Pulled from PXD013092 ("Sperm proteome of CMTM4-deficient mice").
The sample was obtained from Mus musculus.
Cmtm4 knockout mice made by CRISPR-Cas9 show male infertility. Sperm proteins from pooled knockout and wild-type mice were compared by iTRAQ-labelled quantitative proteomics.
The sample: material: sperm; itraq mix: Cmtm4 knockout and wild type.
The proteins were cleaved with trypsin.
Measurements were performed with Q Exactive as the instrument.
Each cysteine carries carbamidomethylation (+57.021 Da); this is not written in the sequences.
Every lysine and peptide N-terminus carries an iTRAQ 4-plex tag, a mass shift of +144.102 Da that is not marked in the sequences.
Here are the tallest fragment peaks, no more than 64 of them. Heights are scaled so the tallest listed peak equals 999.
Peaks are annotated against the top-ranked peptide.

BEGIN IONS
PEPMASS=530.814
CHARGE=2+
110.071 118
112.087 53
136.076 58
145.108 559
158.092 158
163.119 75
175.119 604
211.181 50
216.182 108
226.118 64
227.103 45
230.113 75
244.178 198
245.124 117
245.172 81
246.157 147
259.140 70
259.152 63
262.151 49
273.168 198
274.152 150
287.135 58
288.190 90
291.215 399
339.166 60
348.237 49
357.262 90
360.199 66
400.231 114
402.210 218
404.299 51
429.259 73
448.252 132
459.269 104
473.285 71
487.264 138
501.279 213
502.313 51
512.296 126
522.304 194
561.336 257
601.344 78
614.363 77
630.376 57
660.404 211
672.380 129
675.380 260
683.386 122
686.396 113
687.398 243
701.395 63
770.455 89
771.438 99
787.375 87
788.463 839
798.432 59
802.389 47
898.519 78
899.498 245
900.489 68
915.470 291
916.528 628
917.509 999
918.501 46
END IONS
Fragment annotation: {"175.119": "y1", "675.380": "y7", "788.463": "y8", "273.168": "b1", "601.344": "b5", "672.380": "b6", "158.092": "y1-NH3", "259.140": "y2-NH3", "770.455": "y8-H2O", "771.438": "y8-NH3", "512.296": "b4-H2O", "245.172": "a1", "522.304": "p-NH3++", "230.113": "internal SAA", "287.135": "internal GSAA", "112.087": "immonium R-NH3", "145.108": "cleaved tag"}
Candidate: QLGSAALTR (99%)
Modified residues: only the fixed ones | Chemical formula: C42[13C]3H81N14[15N]O14 | Calculated monoisotopic mass: 1059.6158 Da | Backbone bonds with an ion: 5 of 8 | Measured neutral mass: 1059.613 Da | Residues the ladder does not order: G3-A5, L7-T8